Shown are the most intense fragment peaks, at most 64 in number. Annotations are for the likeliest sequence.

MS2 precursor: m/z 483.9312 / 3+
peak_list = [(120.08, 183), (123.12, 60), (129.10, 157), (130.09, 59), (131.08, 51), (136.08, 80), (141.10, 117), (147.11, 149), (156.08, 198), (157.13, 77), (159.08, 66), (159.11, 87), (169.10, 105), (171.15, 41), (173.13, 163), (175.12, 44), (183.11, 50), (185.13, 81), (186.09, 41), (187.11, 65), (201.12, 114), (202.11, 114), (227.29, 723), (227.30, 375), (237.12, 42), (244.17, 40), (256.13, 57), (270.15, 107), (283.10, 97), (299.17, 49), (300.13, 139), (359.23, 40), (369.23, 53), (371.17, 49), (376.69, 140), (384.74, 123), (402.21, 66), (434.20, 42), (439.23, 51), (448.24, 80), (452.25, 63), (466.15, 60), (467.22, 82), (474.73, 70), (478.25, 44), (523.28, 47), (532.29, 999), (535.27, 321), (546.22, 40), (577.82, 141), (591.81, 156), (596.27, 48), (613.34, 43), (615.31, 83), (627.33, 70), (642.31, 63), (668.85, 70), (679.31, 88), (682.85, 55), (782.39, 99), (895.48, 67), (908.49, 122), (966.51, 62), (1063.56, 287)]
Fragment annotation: 156.08 = y(1), 782.39 = y(6), 895.48 = y(7), 448.24 = y(7)++, 966.51 = y(8), 1063.56 = y(9), 532.29 = y(9)++, 668.85 = y(12)++, 201.12 = b(2), 523.28 = y(9)-H2O++, 183.11 = b(2)-H2O, 270.15 = b(3)-H2O, 173.13 = a(2), 478.25 = precursor-NH3+++, 299.17 = int. AIN
Ranking:
* ISSVPAINNRLEH: 0.99
PTMs: none
Chemical formula: C62H104N20O20
Calculated mass: 1448.7736 Da
Explained intensity: 32%
Bonds covered: 7 of 12
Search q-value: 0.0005
Specificity: one end was not made by the enzyme

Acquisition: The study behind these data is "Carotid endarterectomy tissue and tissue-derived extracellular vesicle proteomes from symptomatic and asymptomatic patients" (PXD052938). Origin (species): Homo sapiens. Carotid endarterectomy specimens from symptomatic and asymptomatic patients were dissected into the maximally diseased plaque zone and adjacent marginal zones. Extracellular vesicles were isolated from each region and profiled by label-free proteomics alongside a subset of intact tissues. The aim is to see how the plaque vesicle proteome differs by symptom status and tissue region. Digestion enzyme: trypsin. Fragment spectra were generated by HCD and measured on Orbitrap Exploris 480.